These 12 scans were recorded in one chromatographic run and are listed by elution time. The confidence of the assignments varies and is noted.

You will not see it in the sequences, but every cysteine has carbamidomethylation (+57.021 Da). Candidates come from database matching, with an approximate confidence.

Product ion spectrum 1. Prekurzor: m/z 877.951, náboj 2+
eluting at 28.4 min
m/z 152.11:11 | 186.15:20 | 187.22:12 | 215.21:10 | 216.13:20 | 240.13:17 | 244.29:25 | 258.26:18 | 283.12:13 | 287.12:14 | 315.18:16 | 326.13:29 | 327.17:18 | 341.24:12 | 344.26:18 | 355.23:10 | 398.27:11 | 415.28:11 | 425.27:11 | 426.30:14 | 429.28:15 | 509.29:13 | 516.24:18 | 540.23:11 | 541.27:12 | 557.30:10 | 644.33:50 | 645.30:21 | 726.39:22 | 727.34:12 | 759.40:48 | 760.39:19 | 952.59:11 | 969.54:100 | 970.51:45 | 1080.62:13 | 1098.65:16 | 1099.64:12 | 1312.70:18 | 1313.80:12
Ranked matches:
* ANTGVTLEPIN(deam)SQNAPK - 85%
* ANTGVTLEPINSQ(deam)NAPK - 5%
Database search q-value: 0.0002
Species: Escherichia coli
Measured neutral mass: 1753.887 Da
What each peak is, assuming the first:
- 186.15: b2
- 244.29: y2
- 287.12: b3
- 315.18: y3
- 326.13: b4-18
- 344.26: b4
- 415.28: a5
- 425.27: b5-18
- 426.30: b5-17
- 429.28: y4
- 516.24: a6
- 540.23: y5-17
- 557.30: y5
- 644.33: y6
- 645.30: y6+i
- 759.40: y7
- 760.39: y7+i
- 952.59: y9-17
- 969.54: y9
- 970.51: y9+i
- 1080.62: y10-18
- 1098.65: y10
- 1099.64: y10+i
- 1312.70: y12
- 1313.80: y12+i

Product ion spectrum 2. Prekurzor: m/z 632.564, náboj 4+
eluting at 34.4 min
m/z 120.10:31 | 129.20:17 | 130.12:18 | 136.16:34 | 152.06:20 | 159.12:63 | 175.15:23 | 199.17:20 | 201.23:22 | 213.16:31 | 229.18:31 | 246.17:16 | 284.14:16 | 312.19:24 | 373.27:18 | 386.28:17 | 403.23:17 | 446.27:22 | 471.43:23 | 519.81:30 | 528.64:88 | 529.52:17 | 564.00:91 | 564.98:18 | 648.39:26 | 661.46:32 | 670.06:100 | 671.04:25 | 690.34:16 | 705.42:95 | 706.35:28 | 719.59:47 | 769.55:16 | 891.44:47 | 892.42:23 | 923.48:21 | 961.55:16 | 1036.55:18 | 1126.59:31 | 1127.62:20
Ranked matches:
* RFHEATAQNAPDVVVWGSGTPMR with an M+1 precursor - 80%
* RFHEATAQN(deam)APDVVVWGSGTPMR - 10%
Species: Escherichia coli
Measured neutral mass: 2526.227 Da (M+1 peak)
What each peak is, assuming the first:
- 120.10: imm F
- 129.20: a1
- 159.12: imm W
- 175.15: y1
- 386.28: y3-17
- 403.23: y3
- 446.27: y8^2
- 471.43: b8^2
- 528.64: b9^2
- 564.00: b10^2
- 648.39: y6
- 670.06: b12^2
- 705.42: y7
- 706.35: y7+i
- 719.59: b13^2
- 891.44: y8
- 892.42: y8+i
- 923.48: b8-18
- 1126.59: b10
- 1127.62: b10+i

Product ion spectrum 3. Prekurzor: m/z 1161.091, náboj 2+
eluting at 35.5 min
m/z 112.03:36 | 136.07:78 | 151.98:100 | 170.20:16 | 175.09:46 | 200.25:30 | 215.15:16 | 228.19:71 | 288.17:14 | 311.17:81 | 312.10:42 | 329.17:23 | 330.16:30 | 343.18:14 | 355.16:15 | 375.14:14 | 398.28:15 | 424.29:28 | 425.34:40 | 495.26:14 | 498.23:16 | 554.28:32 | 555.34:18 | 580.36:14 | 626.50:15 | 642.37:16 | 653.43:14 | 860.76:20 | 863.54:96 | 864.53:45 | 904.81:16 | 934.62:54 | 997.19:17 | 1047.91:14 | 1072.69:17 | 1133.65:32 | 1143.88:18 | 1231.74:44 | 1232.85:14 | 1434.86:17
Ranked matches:
* NLTLASSSLSDCHAPLVEHIR with an M+1 precursor - 99%
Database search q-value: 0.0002
Species: Escherichia coli
Measured neutral mass: 2320.167 Da (M+1 peak)
What each peak is:
- 175.09: y1
- 200.25: a2
- 228.19: b2
- 288.17: y2
- 311.17: b3-18
- 329.17: b3
- 424.29: b4-18
- 425.34: y3
- 495.26: b5-18
- 554.28: y4
- 653.43: y5
- 863.54: y7
- 864.53: y7+i
- 904.81: y16^2
- 934.62: y8
- 1231.74: y10
- 1232.85: y10+i

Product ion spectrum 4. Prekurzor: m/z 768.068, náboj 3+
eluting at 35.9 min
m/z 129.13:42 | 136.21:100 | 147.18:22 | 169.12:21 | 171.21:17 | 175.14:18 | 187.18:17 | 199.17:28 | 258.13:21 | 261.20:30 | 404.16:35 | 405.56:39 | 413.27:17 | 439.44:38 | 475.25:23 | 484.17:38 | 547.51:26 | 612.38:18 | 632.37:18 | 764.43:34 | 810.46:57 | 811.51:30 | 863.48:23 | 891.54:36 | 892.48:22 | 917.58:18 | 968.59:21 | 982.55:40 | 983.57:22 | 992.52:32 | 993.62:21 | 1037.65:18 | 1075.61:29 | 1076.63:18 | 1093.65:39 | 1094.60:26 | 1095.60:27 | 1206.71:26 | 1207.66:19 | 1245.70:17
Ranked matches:
* YFRPAEVETLLGDPTKAHEK with an M+1 precursor - 99%
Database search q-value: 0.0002
Species: Escherichia coli
Measured neutral mass: 2301.182 Da (M+1 peak)
What each peak is:
- 129.13: y1-18
- 136.21: imm Y
- 147.18: y1
- 258.13: y2-18
- 413.27: y3
- 439.44: a3
- 484.17: y4
- 547.51: b9^2
- 612.38: y5
- 764.43: b6
- 810.46: y7
- 811.51: y7+i
- 863.48: b7
- 982.55: y9
- 983.57: y9+i
- 992.52: b8
- 993.62: b8+i
- 1075.61: b9-18
- 1076.63: b9-18+i
- 1093.65: b9
- 1094.60: b9+i
- 1095.60: y10
- 1206.71: b10
- 1207.66: b10+i

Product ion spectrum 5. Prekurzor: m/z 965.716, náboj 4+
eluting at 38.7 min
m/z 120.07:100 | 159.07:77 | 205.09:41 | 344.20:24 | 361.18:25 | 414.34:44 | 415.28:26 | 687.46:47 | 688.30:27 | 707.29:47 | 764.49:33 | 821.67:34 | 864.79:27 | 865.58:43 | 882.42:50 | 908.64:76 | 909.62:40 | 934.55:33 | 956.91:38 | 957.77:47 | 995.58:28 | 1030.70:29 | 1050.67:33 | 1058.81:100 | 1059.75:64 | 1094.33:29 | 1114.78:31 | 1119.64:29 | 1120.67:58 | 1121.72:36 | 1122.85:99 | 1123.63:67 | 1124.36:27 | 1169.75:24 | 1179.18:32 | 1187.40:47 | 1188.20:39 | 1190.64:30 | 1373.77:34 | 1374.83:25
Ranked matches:
* FGSSISGSHVAIDDIEGAWNSSTQYEGGNKGHRPAVK with an M+1 precursor - 35%
* FGSSISGSHVAIDDIEGAWN(deam)SSTQYEGGNKGHRPAVK - 30%
* FGSSISGSHVAIDDIEGAWNSSTQYEGGN(deam)KGHRPAVK - 10%
Measured neutral mass: 3858.835 Da (M+1 peak)
What each peak is, assuming the first:
- 120.07: imm F
- 159.07: imm W
- 205.09: b2
- 361.18: b4-18
- 414.34: y4
- 687.46: b14^2
- 707.29: y6 or y13^2
- 764.49: y7
- 821.67: y15^2
- 864.79: y16^2
- 908.64: y17^2
- 1030.70: b11
- 1058.81: y19^2
- 1094.33: y20^2 or y31^3
- 1120.67: y11
- 1121.72: y11+i
- 1122.85: y21^2
- 1187.40: y22^2
- 1373.77: b14
- 1374.83: b14+i

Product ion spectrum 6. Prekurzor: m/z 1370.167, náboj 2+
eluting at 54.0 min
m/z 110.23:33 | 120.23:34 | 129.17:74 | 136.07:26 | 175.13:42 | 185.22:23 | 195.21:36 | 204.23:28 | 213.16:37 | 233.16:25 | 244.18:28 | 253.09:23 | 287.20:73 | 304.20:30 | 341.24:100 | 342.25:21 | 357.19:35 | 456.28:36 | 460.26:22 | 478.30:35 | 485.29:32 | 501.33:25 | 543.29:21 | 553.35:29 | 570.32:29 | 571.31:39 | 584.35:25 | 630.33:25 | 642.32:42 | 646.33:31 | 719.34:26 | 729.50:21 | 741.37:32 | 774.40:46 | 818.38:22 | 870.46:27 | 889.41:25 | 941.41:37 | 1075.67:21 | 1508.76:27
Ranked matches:
* SFKDAGLVVEIAPFGGECSQNEIDR with an M+1 precursor - 90%
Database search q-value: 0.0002
Species: Escherichia coli
Measured neutral mass: 2738.319 Da (M+1 peak)
What each peak is:
- 120.23: imm F
- 175.13: y1
- 460.26: b4-18
- 478.30: b4
- 646.33: y5
- 719.34: b7
- 774.40: y6
- 818.38: b8
- 889.41: a9
- 1508.76: y13

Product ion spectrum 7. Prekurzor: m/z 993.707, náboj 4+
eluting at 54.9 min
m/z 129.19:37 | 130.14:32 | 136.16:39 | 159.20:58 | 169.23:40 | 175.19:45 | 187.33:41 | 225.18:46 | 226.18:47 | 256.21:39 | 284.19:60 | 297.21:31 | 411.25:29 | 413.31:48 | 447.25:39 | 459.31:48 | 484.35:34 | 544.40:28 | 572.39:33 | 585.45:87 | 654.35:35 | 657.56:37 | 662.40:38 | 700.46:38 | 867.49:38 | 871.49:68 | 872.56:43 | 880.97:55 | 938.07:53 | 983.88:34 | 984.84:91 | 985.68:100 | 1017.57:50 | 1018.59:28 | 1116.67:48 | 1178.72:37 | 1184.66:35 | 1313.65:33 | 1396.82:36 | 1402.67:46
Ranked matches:
* HSWYKDEAPQAPWEGTTIPAYDGWSDDGKYSWVK with an M+1 precursor - 60%
Measured neutral mass: 3970.799 Da (M+1 peak)
What each peak is:
- 129.19: y1-18
- 136.16: imm Y
- 159.20: imm W
- 225.18: b2
- 411.25: b3
- 657.56: b11^2
- 867.49: y7
- 1017.57: b8
- 1018.59: b8+i
- 1184.66: y10
- 1313.65: b11

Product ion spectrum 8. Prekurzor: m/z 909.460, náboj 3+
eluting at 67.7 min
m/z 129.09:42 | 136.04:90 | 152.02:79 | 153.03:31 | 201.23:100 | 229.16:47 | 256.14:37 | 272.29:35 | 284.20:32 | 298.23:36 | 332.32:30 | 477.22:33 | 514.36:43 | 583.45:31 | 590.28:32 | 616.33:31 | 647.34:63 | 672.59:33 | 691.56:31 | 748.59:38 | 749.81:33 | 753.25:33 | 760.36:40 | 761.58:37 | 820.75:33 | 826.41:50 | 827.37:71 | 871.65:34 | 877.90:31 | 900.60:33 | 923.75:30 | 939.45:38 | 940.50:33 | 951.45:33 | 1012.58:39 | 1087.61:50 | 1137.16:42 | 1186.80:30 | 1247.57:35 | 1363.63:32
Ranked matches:
* DIFTKKDEDGNYLVDVILDEAANK with an M+1 precursor - 75%
* DIFTKKDEDGN(deam)YLVDVILDEAANK - 15%
Species: Escherichia coli
Measured neutral mass: 2725.358 Da (M+1 peak)
What each peak is, assuming the first:
- 136.04: imm Y
- 201.23: a2
- 229.16: b2
- 332.32: y3
- 477.22: b4
- 647.34: y6
- 760.36: y7
- 877.90: b15^2
- 939.45: y17^2
- 1087.61: y10
- 1186.80: y11

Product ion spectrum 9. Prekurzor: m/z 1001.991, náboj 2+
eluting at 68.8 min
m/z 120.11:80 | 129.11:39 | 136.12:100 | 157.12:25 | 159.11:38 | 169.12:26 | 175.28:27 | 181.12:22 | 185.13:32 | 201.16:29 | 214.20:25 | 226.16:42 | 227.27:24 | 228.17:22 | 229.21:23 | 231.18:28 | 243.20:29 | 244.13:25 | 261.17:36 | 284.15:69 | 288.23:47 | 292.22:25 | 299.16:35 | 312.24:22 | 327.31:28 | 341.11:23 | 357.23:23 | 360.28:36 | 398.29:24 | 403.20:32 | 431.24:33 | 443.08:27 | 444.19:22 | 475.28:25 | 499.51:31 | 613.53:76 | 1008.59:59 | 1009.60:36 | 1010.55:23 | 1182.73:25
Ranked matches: no confident match
Measured neutral mass: 2001.967 Da

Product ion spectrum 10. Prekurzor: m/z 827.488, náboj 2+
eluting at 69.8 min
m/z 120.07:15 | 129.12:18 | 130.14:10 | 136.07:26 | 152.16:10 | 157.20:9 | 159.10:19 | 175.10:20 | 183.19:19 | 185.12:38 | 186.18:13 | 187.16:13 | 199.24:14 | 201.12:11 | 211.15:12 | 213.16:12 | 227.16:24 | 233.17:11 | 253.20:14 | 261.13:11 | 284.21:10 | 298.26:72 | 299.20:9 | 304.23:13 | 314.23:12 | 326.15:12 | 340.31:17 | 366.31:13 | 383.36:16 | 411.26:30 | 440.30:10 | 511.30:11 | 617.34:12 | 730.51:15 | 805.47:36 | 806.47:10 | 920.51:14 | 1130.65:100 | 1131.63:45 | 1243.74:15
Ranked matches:
* IALLLPLN(deam)GQAAVFGR - 40%
Measured neutral mass: 1652.961 Da
What each peak is:
- 120.07: imm F
- 157.20: a2
- 175.10: y1
- 185.12: b2
- 298.26: b3
- 383.36: a4
- 411.26: b4
- 730.51: y7-18
- 805.47: y8
- 806.47: y8+i
- 920.51: y9
- 1130.65: y11
- 1131.63: y11+i
- 1243.74: y12

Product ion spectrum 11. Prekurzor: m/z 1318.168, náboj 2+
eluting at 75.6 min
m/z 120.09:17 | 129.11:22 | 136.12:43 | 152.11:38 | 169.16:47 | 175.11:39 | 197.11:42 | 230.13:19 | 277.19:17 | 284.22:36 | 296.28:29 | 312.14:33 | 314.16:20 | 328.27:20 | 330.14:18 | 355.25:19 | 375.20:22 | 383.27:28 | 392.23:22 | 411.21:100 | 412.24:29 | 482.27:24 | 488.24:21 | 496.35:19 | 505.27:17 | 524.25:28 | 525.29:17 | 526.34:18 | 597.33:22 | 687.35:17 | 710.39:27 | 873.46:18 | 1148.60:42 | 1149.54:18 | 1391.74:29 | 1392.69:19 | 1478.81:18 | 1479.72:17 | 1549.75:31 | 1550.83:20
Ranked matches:
* ADPVVDIYLVASGADTQSAAMALAER with an M+1 precursor - 98%
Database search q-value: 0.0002
Species: Escherichia coli
Measured neutral mass: 2634.321 Da (M+1 peak)
What each peak is:
- 136.12: imm Y
- 169.16: b2-18
- 175.11: y1
- 284.22: b3
- 355.25: a4
- 375.20: y3
- 383.27: b4
- 482.27: b5
- 488.24: y4
- 597.33: b6
- 687.35: y14-18^2
- 710.39: b7
- 873.46: b8
- 1148.60: y11
- 1149.54: y11+i
- 1391.74: y14
- 1392.69: y14+i
- 1478.81: y15
- 1479.72: y15+i
- 1549.75: y16
- 1550.83: y16+i

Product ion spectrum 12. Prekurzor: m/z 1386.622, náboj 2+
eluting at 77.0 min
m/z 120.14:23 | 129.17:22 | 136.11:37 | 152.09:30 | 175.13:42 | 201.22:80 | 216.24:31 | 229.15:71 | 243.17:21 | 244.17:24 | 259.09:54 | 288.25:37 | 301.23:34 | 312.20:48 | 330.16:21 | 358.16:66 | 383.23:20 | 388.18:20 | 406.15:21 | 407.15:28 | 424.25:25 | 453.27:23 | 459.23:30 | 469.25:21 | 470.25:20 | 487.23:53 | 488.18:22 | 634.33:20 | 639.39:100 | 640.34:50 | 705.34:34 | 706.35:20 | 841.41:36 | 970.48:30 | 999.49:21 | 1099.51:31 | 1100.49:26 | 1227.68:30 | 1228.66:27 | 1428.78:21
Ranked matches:
* DLEEFAMSYEESLKEESDSVFMR with an M+1 precursor - 90%
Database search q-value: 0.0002
Species: Escherichia coli
Measured neutral mass: 2771.229 Da (M+1 peak)
What each peak is:
- 120.14: imm F
- 136.11: imm Y
- 175.13: y1
- 201.22: a2
- 229.15: b2
- 288.25: y2-18
- 330.16: a3
- 358.16: b3
- 453.27: y3
- 459.23: a4
- 469.25: b4-18
- 487.23: b4
- 488.18: b4+i
- 634.33: b5
- 639.39: y5
- 640.34: y5+i
- 705.34: b6
- 706.35: b6+i
- 841.41: y7
- 970.48: y8
- 1099.51: y9
- 1100.49: y9+i
- 1227.68: y10
- 1228.66: y10+i

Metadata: Taxonomy: Escherichia coli. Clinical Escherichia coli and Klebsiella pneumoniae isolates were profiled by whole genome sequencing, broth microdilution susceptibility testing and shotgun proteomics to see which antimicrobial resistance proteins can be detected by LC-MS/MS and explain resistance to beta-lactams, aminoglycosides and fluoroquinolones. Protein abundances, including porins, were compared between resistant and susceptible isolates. Conditions of this sample: material: cell pellet; medium: Mueller-Hinton II broth; time: overnight culture. Protease used: trypsin. Spectra were recorded on Orbitrap Fusion Lumos using HCD fragmentation. The fragment scans are low resolution (about ±0.5 m/z).